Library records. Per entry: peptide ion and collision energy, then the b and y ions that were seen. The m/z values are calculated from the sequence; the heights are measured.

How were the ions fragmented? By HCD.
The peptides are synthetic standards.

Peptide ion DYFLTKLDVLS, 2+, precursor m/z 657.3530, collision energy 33
106.050 ... 1899 [y1]
219.134 ... 4500 [y2]
279.098 ... 10000 [b2]
426.166 ... 5898 [b3]
498.755 ... 400 [b8^2]
539.250 ... 1100 [b4]
640.298 ... 1600 [b5]
674.408 ... 1500 [y6]
768.393 ... 300 [b6]
775.456 ... 3601 [y7]
881.477 ... 1200 [b7]
888.540 ... 2500 [y8]
996.504 ... 7100 [b8]
1035.609 ... 1700 [y9]
1095.572 ... 3999 [b9]

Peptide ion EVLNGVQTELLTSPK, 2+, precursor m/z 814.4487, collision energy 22
147.113 ... 200 [y1]
229.118 ... 3101 [b2]
244.166 ... 2100 [y2]
331.198 ... 2900 [y3]
342.202 ... 1600 [b3]
432.245 ... 1700 [y4]
456.245 ... 1500 [b4]
508.785 ... 100 [y9^2]
513.267 ... 1100 [b5]
545.329 ... 1300 [y5]
612.335 ... 2000 [b6]
643.851 ... 2500 [y12^2]
658.413 ... 1100 [y6]
700.393 ... 9702 [y13^2]
740.394 ... 800 [b7]
749.927 ... 300 [y14^2]
787.456 ... 1400 [y7]
841.441 ... 200 [b8]
888.504 ... 3899 [y8]
970.484 ... 200 [b9]
1016.562 ... 10000 [y9]
1083.568 ... 400 [b10]
1115.631 ... 1700 [y10]
1172.652 ... 5200 [y11]
1196.652 ... 500 [b11]
1286.695 ... 4600 [y12]
1297.700 ... 700 [b12]
1384.732 ... 200 [b13]
1399.779 ... 1400 [y13]

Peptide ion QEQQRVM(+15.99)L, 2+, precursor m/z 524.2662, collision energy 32
132.102 ... 2000 [y1]
258.108 ... 2888 [b2]
279.137 ... 4221 [y2]
378.206 ... 667 [y3]
386.167 ... 1333 [b3]
458.719 ... 4888 [b7^2]
534.307 ... 5332 [y4]
662.365 ... 6665 [y5]
670.327 ... 1111 [b5]
769.395 ... 1111 [b6]
790.424 ... 10000 [y6]
919.467 ... 2666 [y7]

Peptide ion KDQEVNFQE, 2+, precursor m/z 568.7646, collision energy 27
148.060 ... 4500 [y1]
244.129 ... 600 [b2]
276.119 ... 2000 [y2]
300.653 ... 300 [b5^2]
357.674 ... 1000 [b6^2]
372.188 ... 900 [b3]
423.187 ... 1000 [y3]
431.209 ... 2300 [b7^2]
495.238 ... 300 [b8^2]
501.230 ... 2100 [b4]
600.299 ... 6401 [b5]
636.299 ... 200 [y5]
714.342 ... 10000 [b6]
861.410 ... 5200 [b7]
989.469 ... 3101 [b8]